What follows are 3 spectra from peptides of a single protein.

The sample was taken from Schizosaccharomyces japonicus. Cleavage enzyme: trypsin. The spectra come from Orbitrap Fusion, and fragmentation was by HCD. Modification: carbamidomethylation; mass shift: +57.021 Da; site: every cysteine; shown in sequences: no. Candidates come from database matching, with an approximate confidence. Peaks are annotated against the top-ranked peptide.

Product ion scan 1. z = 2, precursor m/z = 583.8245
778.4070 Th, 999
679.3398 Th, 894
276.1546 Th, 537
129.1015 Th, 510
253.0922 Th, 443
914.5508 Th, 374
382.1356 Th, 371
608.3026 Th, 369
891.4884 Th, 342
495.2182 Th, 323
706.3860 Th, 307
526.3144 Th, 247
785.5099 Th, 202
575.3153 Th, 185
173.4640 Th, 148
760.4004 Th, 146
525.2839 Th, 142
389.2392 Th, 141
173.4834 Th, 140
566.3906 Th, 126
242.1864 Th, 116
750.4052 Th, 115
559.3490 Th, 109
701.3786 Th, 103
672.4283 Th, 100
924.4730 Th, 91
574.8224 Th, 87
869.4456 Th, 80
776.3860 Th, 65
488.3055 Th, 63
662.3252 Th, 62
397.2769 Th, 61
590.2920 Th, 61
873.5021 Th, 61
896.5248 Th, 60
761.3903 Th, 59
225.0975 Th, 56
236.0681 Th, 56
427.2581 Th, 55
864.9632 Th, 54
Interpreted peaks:
y2 +KE: 276.1546
y3 +I: 389.2392
y4 +V: 488.3055
y5 +A: 559.3490
y6 +L: 672.4283
y7 +L: 785.5099
y8 +E: 914.5508
y9^2 +H: 526.3144
b2 +DH: 253.0922
b3 +E: 382.1356
b4 +L: 495.2182
b5 +L: 608.3026
b6 +A: 679.3398
b7 +V: 778.4070
b8 +I: 891.4884
b5-H2O: 590.2920
b7-H2O: 760.4004
a2: 225.0975
precursor-H2O^2: 574.8224
precursor-NH3^2: 575.3153
internal IK: 242.1864
internal LLAV: 397.2769
Candidate sequences: {"DHELLAVIKE": "near certain, 99%"}

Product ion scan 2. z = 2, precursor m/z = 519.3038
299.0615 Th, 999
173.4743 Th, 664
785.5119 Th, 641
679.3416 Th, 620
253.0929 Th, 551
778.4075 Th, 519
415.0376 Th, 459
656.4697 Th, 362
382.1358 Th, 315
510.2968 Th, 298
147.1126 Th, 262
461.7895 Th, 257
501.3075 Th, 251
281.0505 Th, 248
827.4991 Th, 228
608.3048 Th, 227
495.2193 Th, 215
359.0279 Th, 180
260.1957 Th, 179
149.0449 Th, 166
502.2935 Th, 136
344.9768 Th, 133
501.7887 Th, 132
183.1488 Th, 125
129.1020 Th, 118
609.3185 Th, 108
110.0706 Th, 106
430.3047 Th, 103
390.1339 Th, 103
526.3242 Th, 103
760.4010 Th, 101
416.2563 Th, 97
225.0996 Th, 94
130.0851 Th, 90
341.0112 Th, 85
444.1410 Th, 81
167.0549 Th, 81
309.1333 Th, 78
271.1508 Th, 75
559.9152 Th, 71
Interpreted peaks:
y1 +K: 147.1126
y2 +I: 260.1957
y4 +AV: 430.3047
y6 +LL: 656.4697
y7 +E: 785.5119
y8^2 +H: 461.7895
b2 +DH: 253.0929
b3 +E: 382.1358
b4 +L: 495.2193
b5 +L: 608.3048
b6 +A: 679.3416
b7 +V: 778.4075
y1-H2O: 129.1020
y1-NH3: 130.0851
b7-H2O: 760.4010
a2: 225.0996
precursor-H2O^2: 510.2968
immonium H: 110.0706
Candidate sequences: {"DHELLAVIK": "near certain, 99%"}

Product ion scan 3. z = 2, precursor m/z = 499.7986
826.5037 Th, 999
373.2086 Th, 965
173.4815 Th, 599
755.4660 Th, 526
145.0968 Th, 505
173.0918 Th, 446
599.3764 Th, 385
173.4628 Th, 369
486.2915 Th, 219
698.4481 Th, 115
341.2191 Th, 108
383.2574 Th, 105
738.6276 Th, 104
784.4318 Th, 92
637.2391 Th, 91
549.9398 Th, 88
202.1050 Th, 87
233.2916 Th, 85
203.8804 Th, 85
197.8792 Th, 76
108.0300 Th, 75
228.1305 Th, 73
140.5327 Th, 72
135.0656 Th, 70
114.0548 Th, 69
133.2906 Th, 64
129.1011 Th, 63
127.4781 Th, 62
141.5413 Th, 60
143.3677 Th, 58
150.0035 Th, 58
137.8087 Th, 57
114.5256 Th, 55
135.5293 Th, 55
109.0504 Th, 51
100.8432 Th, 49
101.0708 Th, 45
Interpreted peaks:
y3 +PEK: 373.2086
y4 +L: 486.2915
y5 +L: 599.3764
y6 +V: 698.4481
y7 +G: 755.4660
y8 +A: 826.5037
b2 +TA: 173.0918
y1-H2O: 129.1011
a2: 145.0968
internal AGVL: 341.2191
Candidate sequences: {"TAAGVLLPEK": "near certain, 99%"}

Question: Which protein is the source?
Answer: Hsp10-like protein (hsp10, B6JYM1).

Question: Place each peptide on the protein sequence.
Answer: TAAGVLLPEK (29-38), DHELLAVIK (95-103), DHELLAVIKE (95-104).

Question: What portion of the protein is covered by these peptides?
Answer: Sequence coverage is 19% (20 of 104 residues).